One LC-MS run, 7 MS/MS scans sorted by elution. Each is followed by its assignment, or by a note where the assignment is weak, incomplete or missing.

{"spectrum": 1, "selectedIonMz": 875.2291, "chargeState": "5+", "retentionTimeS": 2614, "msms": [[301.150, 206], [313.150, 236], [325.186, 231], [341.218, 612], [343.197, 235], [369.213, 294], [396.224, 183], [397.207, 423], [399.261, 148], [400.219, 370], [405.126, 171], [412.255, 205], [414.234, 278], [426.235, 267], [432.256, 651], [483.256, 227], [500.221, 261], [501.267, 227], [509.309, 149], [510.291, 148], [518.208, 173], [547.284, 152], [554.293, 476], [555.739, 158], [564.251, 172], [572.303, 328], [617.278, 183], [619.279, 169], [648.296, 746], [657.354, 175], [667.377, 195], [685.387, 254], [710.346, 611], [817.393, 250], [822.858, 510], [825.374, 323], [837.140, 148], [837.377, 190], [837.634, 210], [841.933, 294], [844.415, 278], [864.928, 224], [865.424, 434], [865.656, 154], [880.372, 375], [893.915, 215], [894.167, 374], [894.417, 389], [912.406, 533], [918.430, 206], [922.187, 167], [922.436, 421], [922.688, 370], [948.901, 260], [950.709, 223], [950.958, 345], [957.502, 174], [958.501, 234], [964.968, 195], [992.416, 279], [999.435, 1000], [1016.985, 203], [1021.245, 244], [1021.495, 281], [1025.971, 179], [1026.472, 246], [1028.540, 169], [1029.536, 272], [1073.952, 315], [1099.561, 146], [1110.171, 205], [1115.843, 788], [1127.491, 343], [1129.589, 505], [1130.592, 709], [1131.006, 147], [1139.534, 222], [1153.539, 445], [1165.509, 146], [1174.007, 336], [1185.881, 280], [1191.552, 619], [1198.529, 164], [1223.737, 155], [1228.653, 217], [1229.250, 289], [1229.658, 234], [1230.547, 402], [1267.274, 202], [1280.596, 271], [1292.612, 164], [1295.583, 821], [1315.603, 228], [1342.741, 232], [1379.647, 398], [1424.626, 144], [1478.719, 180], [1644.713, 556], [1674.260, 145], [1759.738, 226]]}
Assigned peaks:
432.26  y3
547.28  y4
710.35  y5
825.37  y6
912.41  y7
999.44  y8
500.22  y8++
1127.49  y9
564.25  y9++
1198.53  y10
1295.58  y11
648.30  y11++
1424.63  y12
1644.71  y14
822.86  y14++
1759.74  y15
880.37  y15++
948.90  y16++
992.42  y17++
1073.95  y18++
1174.01  y20++
1230.55  y21++
1315.60  y23++
1379.65  y24++
1115.84  y30+++
1153.54  y31+++
1191.55  y32+++
1229.25  y33+++
400.22  b4
501.27  b5
572.30  b6
685.39  b7
555.74  y9-NH3++
483.26  b5-H2O
554.29  b6-H2O
667.38  b7-H2O
1228.65  b24-H2O++
301.15  internal QTA
325.19  internal IQT-H2O
341.22  internal LIN
343.20  internal IQT
399.26  internal TALI
412.26  internal ALIN
414.23  internal AIQT
First choice: SAIQTALINIGNTEEGKAVISIYSHN[+0.9840]GYEPAQSSDYDKER picked at isotope +2 [high]
Intensity explained: 55%; Neutral mass: 4371.109 Da (M+2 peak)

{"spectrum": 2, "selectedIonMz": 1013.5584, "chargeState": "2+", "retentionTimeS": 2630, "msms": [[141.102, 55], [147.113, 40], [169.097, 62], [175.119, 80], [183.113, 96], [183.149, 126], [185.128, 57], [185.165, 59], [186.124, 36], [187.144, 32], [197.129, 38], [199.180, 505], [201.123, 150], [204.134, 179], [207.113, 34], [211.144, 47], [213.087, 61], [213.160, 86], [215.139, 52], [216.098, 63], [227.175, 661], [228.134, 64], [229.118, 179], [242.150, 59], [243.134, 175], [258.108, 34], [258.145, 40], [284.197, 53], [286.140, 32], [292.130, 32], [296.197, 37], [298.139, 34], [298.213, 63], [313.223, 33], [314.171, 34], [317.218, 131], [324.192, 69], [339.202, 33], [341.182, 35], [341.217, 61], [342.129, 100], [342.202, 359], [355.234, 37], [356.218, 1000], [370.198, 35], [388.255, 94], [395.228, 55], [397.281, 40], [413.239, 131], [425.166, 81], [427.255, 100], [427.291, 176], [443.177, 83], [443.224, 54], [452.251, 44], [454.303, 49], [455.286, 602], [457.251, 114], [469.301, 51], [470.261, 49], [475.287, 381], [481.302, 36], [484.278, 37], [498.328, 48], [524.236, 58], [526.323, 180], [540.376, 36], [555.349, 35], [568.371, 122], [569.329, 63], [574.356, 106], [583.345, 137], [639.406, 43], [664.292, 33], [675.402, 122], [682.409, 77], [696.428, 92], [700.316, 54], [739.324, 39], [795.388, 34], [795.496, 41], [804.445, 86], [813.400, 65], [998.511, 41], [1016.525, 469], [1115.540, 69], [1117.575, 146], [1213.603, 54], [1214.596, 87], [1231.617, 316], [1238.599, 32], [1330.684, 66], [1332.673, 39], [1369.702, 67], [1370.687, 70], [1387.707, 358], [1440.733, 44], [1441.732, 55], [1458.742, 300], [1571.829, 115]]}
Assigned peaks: -
First choice: no reliable match
Neutral mass: 2025.102 Da

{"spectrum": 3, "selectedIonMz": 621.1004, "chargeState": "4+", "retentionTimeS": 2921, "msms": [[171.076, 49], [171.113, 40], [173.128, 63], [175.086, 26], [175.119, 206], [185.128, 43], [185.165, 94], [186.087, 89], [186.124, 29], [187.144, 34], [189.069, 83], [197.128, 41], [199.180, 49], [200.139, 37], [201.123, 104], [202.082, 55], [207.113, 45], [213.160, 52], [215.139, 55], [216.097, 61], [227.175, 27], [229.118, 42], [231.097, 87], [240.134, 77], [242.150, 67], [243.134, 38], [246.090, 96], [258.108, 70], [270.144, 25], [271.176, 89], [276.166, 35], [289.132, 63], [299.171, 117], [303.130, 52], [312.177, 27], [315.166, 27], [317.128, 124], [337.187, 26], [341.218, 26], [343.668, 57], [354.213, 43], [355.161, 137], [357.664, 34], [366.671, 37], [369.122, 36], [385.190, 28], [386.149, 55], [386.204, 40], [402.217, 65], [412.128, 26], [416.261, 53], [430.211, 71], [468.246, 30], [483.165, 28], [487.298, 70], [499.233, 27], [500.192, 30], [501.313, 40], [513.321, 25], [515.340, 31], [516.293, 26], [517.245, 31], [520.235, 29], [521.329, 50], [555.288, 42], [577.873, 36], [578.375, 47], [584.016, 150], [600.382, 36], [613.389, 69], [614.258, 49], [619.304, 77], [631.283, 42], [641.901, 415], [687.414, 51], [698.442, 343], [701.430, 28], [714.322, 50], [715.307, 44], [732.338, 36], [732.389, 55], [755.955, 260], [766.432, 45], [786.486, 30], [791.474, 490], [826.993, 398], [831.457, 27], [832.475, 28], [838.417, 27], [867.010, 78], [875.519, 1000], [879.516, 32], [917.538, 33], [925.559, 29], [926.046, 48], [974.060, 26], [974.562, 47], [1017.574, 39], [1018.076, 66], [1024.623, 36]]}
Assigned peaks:
175.12  y1
515.34  y4
521.33  y8++
577.87  y9++
613.39  y10++
641.90  y11++
698.44  y12++
755.96  y13++
791.47  y14++
826.99  y15++
875.52  y16++
584.02  y16+++
926.05  y17++
189.07  b2
246.09  b3
317.13  b4
430.21  b5
517.25  b6
631.28  b7
732.34  b8
925.56  y7-NH3
1024.62  y8-NH3
867.01  y16-NH3++
917.54  y17-NH3++
974.06  y18-H2O++
1017.57  y19-H2O++
1018.08  y19-NH3++
499.23  b6-H2O
614.26  b7-NH3
714.32  b8-H2O
715.31  b8-NH3
289.13  a4
402.22  a5
171.11  internal LG
173.13  internal LS-CO
185.13  internal AL
185.17  internal IV-CO
186.09  internal GGA
201.12  internal LS
202.08  internal SN
213.16  internal IV
216.10  internal NT
229.12  internal DL
240.13  internal PAA
242.15  internal GAL
258.11  internal AAD
270.14  internal TPA
299.17  internal GGAL
303.13  internal SNT
315.17  internal K[+57.0215]E
341.22  internal GAIV
355.16  internal PAAD
386.20  internal K[+57.0215]EA
468.25  internal PAADL
578.38  y9++ M+1
974.56  y18-H2O++ M+1
First choice: MGGALSNTPAADLGAIVIK[+57.0215]EALRR [moderate] or MGGALSNTPAADLGAIVIKE[+57.0215]ALRR [very low]
Positional isomers that this scan does not fully resolve.
Neutral mass: 2480.372 Da

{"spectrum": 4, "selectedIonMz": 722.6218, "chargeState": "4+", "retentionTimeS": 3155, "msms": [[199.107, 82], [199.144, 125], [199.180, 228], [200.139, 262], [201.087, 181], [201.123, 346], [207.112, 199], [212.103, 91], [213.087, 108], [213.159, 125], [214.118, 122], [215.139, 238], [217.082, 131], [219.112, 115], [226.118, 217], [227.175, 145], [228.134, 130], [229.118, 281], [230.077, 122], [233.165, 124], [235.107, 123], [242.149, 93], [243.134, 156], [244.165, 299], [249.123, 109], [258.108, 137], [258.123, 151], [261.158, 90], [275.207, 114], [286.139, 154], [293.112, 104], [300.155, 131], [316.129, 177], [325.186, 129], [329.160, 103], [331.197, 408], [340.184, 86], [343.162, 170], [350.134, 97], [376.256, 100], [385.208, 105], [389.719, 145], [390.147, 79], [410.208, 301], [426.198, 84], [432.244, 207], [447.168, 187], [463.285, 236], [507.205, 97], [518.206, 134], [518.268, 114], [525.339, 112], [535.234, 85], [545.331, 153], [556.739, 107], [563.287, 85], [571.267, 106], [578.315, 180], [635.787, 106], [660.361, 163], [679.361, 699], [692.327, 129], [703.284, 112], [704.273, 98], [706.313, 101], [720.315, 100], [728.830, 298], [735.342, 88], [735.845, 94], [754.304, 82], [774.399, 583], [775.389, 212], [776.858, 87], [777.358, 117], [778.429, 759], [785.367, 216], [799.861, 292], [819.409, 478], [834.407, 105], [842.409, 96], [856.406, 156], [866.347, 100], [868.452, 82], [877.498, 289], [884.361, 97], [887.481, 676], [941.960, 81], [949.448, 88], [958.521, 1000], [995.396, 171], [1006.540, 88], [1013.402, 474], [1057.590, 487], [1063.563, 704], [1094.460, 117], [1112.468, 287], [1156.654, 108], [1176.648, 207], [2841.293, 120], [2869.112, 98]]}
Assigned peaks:
275.21  y2
376.26  y3
463.29  y4
578.32  y5
679.36  y6
340.18  y6++
778.43  y7
389.72  y7++
877.50  y8
1006.54  y9
1063.56  y10
1176.65  y11
329.16  b3
735.34  b13++
799.86  b14++
856.41  b15++
571.27  b15+++
286.14  internal GEV
300.16  internal LGE
385.21  internal GEVV
735.85  b13++ M+1
First choice: AAWEEAEHAAK[+57.0215]FAELLGEVVTDSTKK [low] or AAWEEAEH[+57.0215]AAKFAELLGEVVTDSTKK [very low] or AAWEEAE[+57.0215]HAAKFAELLGEVVTDSTKK [very low] or AAWE[+57.0215]EAEHAAKFAELLGEVVTDSTKK [very low]
Positional isomers that this scan does not fully resolve.
Neutral mass: 2886.458 Da

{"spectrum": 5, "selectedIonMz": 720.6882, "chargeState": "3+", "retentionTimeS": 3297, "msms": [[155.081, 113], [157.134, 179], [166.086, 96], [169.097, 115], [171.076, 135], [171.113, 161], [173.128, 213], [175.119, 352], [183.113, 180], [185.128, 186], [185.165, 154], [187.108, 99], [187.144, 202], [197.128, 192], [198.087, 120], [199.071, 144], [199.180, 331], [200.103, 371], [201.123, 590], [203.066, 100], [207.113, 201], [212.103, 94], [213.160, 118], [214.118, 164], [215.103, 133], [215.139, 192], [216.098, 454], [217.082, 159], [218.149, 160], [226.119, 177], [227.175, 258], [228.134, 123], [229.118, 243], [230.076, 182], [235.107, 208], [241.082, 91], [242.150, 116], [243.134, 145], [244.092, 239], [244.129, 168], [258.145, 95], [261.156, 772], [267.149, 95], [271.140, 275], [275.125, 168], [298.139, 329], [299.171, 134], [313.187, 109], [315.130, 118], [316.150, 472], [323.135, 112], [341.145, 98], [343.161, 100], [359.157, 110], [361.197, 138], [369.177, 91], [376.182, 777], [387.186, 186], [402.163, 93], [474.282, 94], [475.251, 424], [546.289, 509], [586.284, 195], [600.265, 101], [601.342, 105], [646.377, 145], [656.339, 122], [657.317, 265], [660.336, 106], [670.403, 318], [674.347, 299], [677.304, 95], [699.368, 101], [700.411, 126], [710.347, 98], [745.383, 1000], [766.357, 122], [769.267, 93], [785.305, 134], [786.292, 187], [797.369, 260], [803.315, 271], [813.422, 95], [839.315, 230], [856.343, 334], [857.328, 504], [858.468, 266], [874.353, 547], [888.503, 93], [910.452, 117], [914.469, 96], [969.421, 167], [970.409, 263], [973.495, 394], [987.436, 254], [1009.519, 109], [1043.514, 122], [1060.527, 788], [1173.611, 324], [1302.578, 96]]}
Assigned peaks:
261.16  y2
376.18  y3
475.25  y4
546.29  y5
674.35  y6
745.38  y7
858.47  y8
973.50  y9
1060.53  y10
1173.61  y11
216.10  b2
803.32  b8
874.35  b9
987.44  b10
1302.58  b13
244.13  y2-NH3
359.16  y3-NH3
656.34  y6-H2O
657.32  y6-NH3
198.09  b2-H2O
199.07  b2-NH3
785.31  b8-H2O
786.29  b8-NH3
856.34  b9-H2O
857.33  b9-NH3
969.42  b10-H2O
970.41  b10-NH3
157.13  internal AI-CO
171.11  internal AV
173.13  internal LS-CO
183.11  internal LS-H2O
185.13  internal AI
187.11  internal VD-CO
199.18  internal IL-CO
200.10  internal AQ
201.12  internal LS
203.07  internal SD
215.10  internal VD
227.18  internal IL
229.12  internal DI
230.08  internal NN[+0.9840]
244.09  internal EN
271.14  internal AQA
298.14  internal LSD-H2O
299.17  internal QAV
313.19  internal IAQ
315.13  internal N[+0.9840]GAA
316.15  internal LSD
387.19  internal SDIA
First choice: TNTENN[+0.9840]GAAILSDIAQAVDNK [moderate] or TNTEN[+0.9840]NGAAILSDIAQAVDNK [very low]
Positional isomers that this scan does not fully resolve.
Neutral mass: 2159.043 Da

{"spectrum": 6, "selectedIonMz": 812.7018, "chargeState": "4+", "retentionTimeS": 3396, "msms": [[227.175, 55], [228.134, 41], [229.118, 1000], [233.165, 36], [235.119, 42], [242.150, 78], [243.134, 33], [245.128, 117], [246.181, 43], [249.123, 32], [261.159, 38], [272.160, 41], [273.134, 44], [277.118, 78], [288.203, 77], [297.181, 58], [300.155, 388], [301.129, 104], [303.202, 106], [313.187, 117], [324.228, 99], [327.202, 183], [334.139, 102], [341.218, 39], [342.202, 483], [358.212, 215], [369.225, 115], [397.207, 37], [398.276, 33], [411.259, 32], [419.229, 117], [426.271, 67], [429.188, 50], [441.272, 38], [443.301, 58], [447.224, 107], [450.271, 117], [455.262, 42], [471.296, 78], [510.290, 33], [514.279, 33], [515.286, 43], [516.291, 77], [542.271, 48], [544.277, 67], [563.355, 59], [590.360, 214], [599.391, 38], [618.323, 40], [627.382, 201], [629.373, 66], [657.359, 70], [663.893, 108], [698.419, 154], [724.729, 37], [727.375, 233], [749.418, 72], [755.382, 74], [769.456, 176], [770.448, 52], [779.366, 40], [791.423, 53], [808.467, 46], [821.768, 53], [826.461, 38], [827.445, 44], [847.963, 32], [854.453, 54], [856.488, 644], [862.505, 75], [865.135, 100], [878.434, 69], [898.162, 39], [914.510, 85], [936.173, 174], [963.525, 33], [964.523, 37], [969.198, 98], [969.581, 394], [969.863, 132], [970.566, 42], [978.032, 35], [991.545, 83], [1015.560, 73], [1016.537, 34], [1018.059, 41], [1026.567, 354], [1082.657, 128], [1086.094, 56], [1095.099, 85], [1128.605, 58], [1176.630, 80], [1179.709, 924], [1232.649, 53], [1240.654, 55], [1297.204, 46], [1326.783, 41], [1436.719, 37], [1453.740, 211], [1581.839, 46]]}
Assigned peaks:
246.18  y2
303.20  y3
450.27  y4
563.36  y5
749.42  y7
862.51  y8
991.55  y9
1128.61  y10
1453.74  y13
727.38  y13++
1581.84  y14
791.42  y14++
847.96  y15++
978.03  y17++
1026.57  y18++
1095.10  y19++
1176.63  y20++
1240.65  y21++
827.45  y21+++
1297.20  y22++
865.14  y22+++
898.16  y23+++
936.17  y24+++
969.20  y25+++
229.12  b2
342.20  b3
441.27  b4
1436.72  y13-NH3
1018.06  y18-NH3++
1086.09  y19-H2O++
300.16  internal ELG
313.19  internal VNV
327.20  internal LVN
341.22  internal VLQ
358.21  internal PFL
426.27  internal LVNV
429.19  internal QYH
447.22  internal GEIF
455.26  internal NVLQ
471.30  internal PFLI
542.27  internal LQYH
599.39  internal PFLIK
First choice: DLLVNVLQYHPFLIKPNNHELGEIFGVK picked at isotope +1 [high]
Intensity explained: 48%; Neutral mass: 3246.778 Da (M+1 peak)

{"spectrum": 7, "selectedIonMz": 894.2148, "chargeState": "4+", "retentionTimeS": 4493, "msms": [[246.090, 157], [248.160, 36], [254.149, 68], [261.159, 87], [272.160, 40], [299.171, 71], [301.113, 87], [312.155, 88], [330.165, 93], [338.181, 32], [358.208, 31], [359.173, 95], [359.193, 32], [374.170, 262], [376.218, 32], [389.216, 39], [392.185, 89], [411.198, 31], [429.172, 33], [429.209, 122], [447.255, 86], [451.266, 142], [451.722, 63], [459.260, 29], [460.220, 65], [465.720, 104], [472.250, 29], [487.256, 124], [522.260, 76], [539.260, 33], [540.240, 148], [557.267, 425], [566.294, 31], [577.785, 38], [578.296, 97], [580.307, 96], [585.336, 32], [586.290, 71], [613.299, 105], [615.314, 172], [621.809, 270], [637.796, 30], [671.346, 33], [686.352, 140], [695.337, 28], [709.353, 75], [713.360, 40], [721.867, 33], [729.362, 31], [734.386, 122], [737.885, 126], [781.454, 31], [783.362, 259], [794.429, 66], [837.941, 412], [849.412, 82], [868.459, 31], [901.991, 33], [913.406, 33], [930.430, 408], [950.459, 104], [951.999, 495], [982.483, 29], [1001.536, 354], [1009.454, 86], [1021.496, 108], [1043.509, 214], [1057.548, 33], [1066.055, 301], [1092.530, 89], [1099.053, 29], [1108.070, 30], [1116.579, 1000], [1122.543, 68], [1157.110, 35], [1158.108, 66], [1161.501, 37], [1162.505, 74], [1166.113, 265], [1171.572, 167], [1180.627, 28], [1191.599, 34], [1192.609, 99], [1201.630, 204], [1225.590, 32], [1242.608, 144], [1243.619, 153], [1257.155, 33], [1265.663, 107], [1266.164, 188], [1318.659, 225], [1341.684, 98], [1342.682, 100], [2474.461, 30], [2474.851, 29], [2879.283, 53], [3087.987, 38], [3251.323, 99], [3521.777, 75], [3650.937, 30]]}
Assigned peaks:
338.18  y2
451.27  y3
580.31  y4
709.35  y5
1009.45  y8
1122.54  y9
1318.66  y11
737.89  y12++
794.43  y13++
837.94  y14++
952.00  y16++
1001.54  y17++
1066.06  y18++
1116.58  y19++
1166.11  y20++
1201.63  y21++
1265.66  y22++
429.21  b4
557.27  b5
783.36  b7
392.19  b7++
930.43  b8
465.72  b8++
1043.51  b9
522.26  b9++
1171.57  b10
586.29  b10++
1242.61  b11
621.81  b11++
1341.68  b12
671.35  b12++
721.87  b13++
1057.55  y18-NH3++
1108.07  y19-NH3++
1157.11  y20-H2O++
1257.16  y22-NH3++
411.20  b4-H2O
539.26  b5-H2O
540.24  b5-NH3
913.41  b8-NH3
1225.59  b11-NH3
613.30  b11-NH3++
713.36  b13-NH3++
254.15  internal AVT-H2O
261.16  internal FL
272.16  internal AVT
299.17  internal QAV
301.11  internal NAD
312.16  internal VTE-H2O
330.17  internal VTE
374.17  internal PEF
389.22  internal FLQ
429.17  internal NADQ
472.25  internal DSLR
487.26  internal PEFL
615.31  internal PEFLQ
686.35  internal PEFLQA
1243.62  b11 M+1
1266.16  y22++ M+1
1342.68  b12 M+1
First choice: KNADQPEFLQAVTEVLDSLRPVIDANEELYR picked at isotope +1 [very high]
Intensity explained: 80%; Neutral mass: 3572.830 Da (M+1 peak)

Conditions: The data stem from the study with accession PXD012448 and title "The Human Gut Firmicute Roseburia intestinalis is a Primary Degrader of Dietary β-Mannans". Source species: Roseburia intestinalis L1-82. Conditions of this sample: strain: L1-82; genome: PRJNA30005; medium: YCFA with 0.5% glucose; time: mid-exponential phase. The sample was digested using trypsin. Which instrument and fragmentation? Q Exactive and HCD.